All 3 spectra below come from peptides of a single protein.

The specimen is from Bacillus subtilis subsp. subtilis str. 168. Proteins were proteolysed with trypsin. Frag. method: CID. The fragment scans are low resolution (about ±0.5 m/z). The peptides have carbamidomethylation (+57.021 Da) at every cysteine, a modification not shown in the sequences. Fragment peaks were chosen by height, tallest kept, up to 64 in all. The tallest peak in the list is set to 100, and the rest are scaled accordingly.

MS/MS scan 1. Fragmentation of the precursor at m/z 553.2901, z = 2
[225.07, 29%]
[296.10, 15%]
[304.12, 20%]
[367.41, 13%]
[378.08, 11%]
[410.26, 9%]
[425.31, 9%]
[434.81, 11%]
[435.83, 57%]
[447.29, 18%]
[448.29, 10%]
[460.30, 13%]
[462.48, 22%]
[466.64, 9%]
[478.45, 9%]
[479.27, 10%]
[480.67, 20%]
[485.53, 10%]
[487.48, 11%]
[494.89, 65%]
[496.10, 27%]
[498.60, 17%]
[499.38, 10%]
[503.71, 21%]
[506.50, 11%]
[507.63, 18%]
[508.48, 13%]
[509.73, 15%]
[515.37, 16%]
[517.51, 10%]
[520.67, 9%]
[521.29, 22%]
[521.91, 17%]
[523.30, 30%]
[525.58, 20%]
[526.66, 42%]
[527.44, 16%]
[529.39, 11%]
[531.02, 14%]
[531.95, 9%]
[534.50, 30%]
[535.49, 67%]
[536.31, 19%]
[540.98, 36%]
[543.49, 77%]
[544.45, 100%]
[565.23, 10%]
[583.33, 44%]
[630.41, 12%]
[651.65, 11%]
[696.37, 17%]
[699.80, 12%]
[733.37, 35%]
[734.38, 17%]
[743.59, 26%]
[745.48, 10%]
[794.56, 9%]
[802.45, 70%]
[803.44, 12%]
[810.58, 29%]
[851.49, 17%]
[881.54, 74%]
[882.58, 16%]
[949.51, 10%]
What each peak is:
225.07 → b2
296.10 → b3
410.26 → b4
425.31 → y4
494.89 → b10^2
523.30 → b5
544.45 → precursor-18^2
583.33 → y6
696.37 → y7
810.58 → y8
851.49 → b9
881.54 → y9
882.58 → y9+i
Best match: SHANIGTIGHV
Confidence in the match: 0.99
Runners-up: -

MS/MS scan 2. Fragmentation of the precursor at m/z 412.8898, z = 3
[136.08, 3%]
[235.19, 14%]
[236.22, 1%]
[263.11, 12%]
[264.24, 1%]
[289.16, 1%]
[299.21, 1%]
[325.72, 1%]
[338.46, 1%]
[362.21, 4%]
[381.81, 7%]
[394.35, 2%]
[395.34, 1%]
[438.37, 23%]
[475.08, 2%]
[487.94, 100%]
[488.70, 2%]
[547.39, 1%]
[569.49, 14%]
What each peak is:
136.08 → Imm-Y
235.19 → a2
263.11 → b2
289.16 → y3
362.21 → b3
381.81 → y7^2
438.37 → y8^2
475.08 → b8^2
487.94 → y9^2
569.49 → y10^2
Best match: VYVLSKEEGGR
Confidence in the match: 0.99
Runners-up: -

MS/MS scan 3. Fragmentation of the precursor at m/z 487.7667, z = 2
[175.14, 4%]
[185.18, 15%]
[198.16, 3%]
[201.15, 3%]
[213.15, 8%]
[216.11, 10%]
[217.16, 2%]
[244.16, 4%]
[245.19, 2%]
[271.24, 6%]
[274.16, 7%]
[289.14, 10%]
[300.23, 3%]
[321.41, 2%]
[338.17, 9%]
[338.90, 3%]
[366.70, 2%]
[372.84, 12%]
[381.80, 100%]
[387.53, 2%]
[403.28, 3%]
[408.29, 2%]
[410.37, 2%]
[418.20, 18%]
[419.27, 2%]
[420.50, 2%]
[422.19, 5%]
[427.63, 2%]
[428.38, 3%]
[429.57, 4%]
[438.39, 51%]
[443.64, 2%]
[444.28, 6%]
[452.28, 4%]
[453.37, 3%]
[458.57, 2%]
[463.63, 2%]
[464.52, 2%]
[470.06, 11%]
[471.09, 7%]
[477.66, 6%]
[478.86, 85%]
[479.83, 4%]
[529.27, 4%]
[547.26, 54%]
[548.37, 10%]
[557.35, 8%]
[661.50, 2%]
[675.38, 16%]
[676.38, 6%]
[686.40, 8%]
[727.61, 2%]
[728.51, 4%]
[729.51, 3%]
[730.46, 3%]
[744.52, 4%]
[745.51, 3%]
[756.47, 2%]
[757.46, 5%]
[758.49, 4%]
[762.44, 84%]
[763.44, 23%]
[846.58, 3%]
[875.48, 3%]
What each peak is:
175.14 → y1
185.18 → a2
213.15 → b2
271.24 → y3-18
274.16 → y5^2
289.14 → y3
300.23 → b3
338.17 → y6^2
381.80 → y7^2
410.37 → b4-18
418.20 → y4
419.27 → y4+i
428.38 → b4
438.39 → y8^2
478.86 → precursor-18^2
547.26 → y5
548.37 → y5+i
557.35 → b5
675.38 → y6
676.38 → y6+i
686.40 → b6
762.44 → y7
763.44 → y7+i
875.48 → y8
Best match: VLSKEEGGR
Confidence in the match: 0.99
Runners-up: -

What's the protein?
Elongation factor Tu (tuf, P33166).

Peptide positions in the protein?
SHANIGTIGHV (11-21), VYVLSKEEGGR (311-321), VLSKEEGGR (313-321).

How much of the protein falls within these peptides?
22 of 396 residues (6%).